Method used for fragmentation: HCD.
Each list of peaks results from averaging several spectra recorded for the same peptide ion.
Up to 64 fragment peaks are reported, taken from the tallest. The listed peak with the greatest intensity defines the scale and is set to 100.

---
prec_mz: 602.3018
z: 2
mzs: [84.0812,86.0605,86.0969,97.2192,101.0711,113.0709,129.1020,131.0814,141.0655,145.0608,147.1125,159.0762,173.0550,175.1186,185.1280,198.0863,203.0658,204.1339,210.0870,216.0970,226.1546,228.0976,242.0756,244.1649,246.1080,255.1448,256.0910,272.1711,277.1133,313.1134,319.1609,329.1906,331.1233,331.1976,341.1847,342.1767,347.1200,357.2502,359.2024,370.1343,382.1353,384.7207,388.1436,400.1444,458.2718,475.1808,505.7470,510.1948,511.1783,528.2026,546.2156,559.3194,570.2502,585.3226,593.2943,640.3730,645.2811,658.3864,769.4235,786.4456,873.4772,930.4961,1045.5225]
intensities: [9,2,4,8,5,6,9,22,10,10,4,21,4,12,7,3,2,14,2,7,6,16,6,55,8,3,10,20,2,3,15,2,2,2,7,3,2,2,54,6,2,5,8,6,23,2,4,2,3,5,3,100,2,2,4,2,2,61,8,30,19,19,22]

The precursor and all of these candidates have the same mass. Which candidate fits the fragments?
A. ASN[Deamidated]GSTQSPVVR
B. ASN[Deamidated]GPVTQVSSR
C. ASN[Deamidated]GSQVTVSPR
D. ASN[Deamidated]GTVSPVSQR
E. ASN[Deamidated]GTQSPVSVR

Chosen: C (ASN[Deamidated]GSQVTVSPR). In terms of matched b and y ions, the counts are 7 for A, 6 for B, 14 for C, 6 for D and 6 for E.

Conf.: 99%
Fragment ions:
101.0711 imm(Q)
131.0814 a2+
141.0655 b2-H2O+
145.0608 internal GS
159.0762 b2+
173.0550 internal N[Deamidated]G
175.1186 y1+
198.0863 internal SQ-H2O
203.0658 internal SN[Deamidated]
216.0970 internal SQ
246.1080 a3+
255.1448 y2-NH3+
256.0910 b3-H2O+
272.1711 y2+
313.1134 b4-H2O+
331.1233 b4+
342.1767 y3-NH3+
347.1200 internal SN[Deamidated]GS
359.2024 y3+
384.7207 y7-H2O++
388.1436 internal N[Deamidated]GSQ
400.1444 b5-H2O+
458.2718 y4+
528.2026 b6-H2O+
546.2156 b6+
559.3194 y5+
593.2943 parent-H2O++
640.3730 y6-H2O+
645.2811 b7+
658.3864 y6+
769.4235 y7-NH3+
786.4456 y7+
873.4772 y8+
930.4961 y9+
1045.5225 y10+